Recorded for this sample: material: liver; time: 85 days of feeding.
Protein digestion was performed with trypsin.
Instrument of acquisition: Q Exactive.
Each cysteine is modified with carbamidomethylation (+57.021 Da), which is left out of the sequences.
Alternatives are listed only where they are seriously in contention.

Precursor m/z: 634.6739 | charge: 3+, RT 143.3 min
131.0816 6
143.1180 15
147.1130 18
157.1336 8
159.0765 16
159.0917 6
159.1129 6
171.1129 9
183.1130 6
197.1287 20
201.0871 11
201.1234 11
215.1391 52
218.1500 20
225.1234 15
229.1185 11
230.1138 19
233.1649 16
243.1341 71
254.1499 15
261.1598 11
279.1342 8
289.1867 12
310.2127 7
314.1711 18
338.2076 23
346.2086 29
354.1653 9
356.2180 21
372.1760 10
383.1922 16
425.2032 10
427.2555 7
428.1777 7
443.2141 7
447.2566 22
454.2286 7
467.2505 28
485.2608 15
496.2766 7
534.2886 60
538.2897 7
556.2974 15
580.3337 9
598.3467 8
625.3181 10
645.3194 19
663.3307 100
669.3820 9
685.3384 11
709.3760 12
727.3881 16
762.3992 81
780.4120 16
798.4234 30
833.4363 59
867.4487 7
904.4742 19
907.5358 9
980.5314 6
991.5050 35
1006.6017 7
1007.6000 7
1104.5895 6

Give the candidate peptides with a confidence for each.
ELLELEALSAAVESTGAAK (confidence 0.99)

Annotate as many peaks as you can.
131.0816 = internal SA-28 | 143.1180 = internal AV-28 | 147.1130 = y1 | 159.0765 = internal SA | 171.1129 = internal AV | 201.0871 = internal EA | 201.1234 = y2-17 | 215.1391 = a2 | 218.1500 = y2 | 225.1234 = b2-18 | 229.1185 = internal VE | 230.1138 = internal SAA | 243.1341 = b2 | 289.1867 = y3 | 314.1711 = internal LEA | 338.2076 = b3-18 | 346.2086 = y4 | 354.1653 = internal ELE-18 | 356.2180 = b3 | 372.1760 = internal ELE | 427.2555 = internal LEAL | 443.2141 = internal ELEA | 447.2566 = y5 | 467.2505 = b4-18 | 485.2608 = b4 | 534.2886 = y6 | 580.3337 = b5-18 | 598.3467 = b5 | 645.3194 = y7-18 | 663.3307 = y7 | 709.3760 = y15^2 | 727.3881 = b6 | 762.3992 = y8 | 780.4120 = b7-18 | 798.4234 = b7 | 833.4363 = y9 | 904.4742 = y10 | 980.5314 = b9-18 | 991.5050 = y11 | 1104.5895 = y12

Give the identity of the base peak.
The ion y7 gives the peak at m/z 663.3307; it corresponds to the last 7 residues (ESTGAAK), charge 1+.

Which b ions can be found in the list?
b2, b3, b4, b5, b6 and b7.

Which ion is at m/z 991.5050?
m/z 991.5050 is labelled y11, which refers to the last 11 residues (SAAVESTGAAK), charge 1+.